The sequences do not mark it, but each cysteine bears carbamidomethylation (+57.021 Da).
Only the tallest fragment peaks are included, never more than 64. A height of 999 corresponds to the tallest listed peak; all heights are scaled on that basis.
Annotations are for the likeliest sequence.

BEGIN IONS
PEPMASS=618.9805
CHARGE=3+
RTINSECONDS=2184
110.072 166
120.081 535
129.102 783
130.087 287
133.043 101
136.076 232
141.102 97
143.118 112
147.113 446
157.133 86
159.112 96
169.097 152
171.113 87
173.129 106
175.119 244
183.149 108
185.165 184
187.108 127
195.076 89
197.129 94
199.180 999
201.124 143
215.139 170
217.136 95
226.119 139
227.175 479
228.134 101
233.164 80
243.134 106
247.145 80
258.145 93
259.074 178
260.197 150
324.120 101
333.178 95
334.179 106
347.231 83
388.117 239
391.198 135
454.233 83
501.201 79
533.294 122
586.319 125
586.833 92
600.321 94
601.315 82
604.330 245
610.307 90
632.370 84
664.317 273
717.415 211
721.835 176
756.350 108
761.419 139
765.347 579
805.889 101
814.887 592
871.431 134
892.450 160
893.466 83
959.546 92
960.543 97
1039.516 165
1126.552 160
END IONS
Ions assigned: y1 +K = 147.113 | y2 +L = 260.197 | y3 +S = 347.231 | y5 +RE = 632.370 | y6 +E = 761.419 | y7 +M = 892.450 | y8 +F = 1039.516 | y9 +S = 1126.552 | y11^2 +SN = 664.317 | y12^2 +D = 721.835 | y13^2 +S = 765.347 | y14^2 +V = 814.887 | y15^2 +L = 871.431 | b2 +LL = 227.175 | y1-18 = 129.102 | y1-17 = 130.087 | y13-18^2 = 756.350 | y14-18^2 = 805.889 | a2 = 199.180 | int. VS-28 = 159.112 | int. VS-18 = 169.097 | int. SL-28 = 173.129 | int. VS = 187.108 | int. SL = 201.124 | Imm-F = 120.081
Interpretation: LLVSDSNSFMERESLK, very high, 99%
PTMs: none | Chemical formula: C79H131N21O28S | Calculated monoisotopic mass: 1853.9193 Da | Error: +0.2 ppm | Intensity explained: 59% | Observed mass: 1853.920 Da

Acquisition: Recorded for this sample: run type: standard. MS2 fragmentation method: HCD. The peptides are synthetic standards.